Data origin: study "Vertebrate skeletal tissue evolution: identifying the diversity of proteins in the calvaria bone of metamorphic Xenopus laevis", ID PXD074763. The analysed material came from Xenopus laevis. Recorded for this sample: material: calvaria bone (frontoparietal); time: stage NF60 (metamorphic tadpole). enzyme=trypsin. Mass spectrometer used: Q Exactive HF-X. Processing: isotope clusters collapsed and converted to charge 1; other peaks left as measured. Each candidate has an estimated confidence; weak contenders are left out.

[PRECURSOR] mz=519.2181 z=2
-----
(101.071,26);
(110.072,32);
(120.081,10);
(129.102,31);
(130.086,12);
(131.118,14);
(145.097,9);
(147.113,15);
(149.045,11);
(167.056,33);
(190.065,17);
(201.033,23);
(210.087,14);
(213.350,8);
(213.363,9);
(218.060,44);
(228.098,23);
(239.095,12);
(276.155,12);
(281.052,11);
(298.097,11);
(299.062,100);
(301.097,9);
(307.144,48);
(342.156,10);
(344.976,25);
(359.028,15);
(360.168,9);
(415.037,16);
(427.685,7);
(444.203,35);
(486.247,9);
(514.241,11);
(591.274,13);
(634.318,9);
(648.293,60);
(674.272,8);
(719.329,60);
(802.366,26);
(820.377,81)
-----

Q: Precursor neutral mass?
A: The m/z less the proton mass (1.00728), all multiplied by 2, is 1036.422 Da.

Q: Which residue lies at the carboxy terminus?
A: K, that is, lysine.

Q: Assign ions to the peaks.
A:
* 147.113 = y1
* 307.144 = y2
* 444.203 = y3
* 591.274 = y4
* 648.293 = y5
* 719.329 = y6
* 360.168 = y6^2
* 820.377 = y7
* 218.060 = b2
* 129.102 = y1-18
* 130.086 = y1-17
* 802.366 = y7-18
* 301.097 = b3-18
* 190.065 = a2
* 298.097 = internal HC[Carbamidomethyl]
* 342.156 = internal GFH
* 110.072 = imm. H
* 120.081 = imm. F

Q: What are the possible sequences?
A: GC[Carbamidomethyl]TAGFHC[Carbamidomethyl]K
Chance of being right: 99%

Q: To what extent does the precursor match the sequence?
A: -0.2 ppm, based on a calculated m/z of 519.2182.

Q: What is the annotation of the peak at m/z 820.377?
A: Peak m/z 820.377 -> y7: the last 7 residues (TAGFHCK), charge 1+.

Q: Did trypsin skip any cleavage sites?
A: Missed cleavages: none.

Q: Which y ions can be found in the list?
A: y1, y2, y3, y4, y5, y6 and y7.